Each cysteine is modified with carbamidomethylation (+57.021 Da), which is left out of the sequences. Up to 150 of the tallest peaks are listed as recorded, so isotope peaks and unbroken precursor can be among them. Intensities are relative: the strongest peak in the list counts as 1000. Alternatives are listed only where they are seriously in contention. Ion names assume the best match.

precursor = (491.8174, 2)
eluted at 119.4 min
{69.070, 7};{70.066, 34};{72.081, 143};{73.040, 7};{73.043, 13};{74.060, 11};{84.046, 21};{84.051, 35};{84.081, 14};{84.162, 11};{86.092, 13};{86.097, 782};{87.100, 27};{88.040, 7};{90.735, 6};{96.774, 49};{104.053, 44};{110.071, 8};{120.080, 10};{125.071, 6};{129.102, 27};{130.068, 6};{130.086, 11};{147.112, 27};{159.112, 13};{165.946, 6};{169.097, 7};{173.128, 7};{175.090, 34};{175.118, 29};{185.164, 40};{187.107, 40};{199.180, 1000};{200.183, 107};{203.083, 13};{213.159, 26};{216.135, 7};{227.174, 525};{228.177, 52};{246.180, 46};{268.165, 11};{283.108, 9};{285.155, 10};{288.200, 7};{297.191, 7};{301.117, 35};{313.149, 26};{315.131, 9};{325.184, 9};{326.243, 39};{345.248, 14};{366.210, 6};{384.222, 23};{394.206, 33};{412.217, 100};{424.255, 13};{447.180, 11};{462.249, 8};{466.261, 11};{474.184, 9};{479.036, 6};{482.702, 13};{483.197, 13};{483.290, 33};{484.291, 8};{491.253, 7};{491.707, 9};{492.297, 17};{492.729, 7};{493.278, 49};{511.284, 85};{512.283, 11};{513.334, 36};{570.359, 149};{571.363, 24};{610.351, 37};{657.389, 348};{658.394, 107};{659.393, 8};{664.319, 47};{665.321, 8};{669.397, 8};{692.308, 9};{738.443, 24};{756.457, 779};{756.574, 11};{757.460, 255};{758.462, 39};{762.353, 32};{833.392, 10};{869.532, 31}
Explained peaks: 147.112 [y1], 246.180 [y2], 345.248 [y3], 513.334 [y5], 570.359 [y6], 657.389 [y7], 756.457 [y8], 227.174 [b2], 326.243 [b3], 129.102 [y1-H2O], 130.086 [y1-NH3], 738.443 [y8-H2O], 199.180 [a2], 159.112 [int. VS-CO], 169.097 [int. PA], 185.164 [int. IV-CO], 187.107 [int. VS], 213.159 [int. IV], 268.165 [int. PAV], 313.149 [int. SGPA], 325.184 [int. GPAV], 70.066 [Imm-P], 72.081 [Imm-V], 84.081 [Imm-K-NH3], 86.097 [Imm-L/I], 87.100 [Imm-L/I iso1], 200.183 [a2 iso1], 228.177 [b2 iso1], 571.363 [y6 iso1], 658.394 [y7 iso1], 659.393 [y7 iso2], 757.460 [y8 iso1], 758.462 [y8 iso2]
Plausible peptides: {"LIVSGPAVVK": "99%"}
Formula: C46H83N11O12
Theoretical neutral mass: 981.6223 Da
Precursor mass error: -2.1 ppm
Intensity explained: 81%
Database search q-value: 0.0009
Neutral mass: 981.620 Da

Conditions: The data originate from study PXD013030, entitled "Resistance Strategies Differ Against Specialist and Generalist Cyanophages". Recorded for this sample: organism: Synechococcus; treatment: cyanophage infection. The protein sample was treated with trypsin for digestion. Acquisition details: instrument Q Exactive, fragmentation HCD.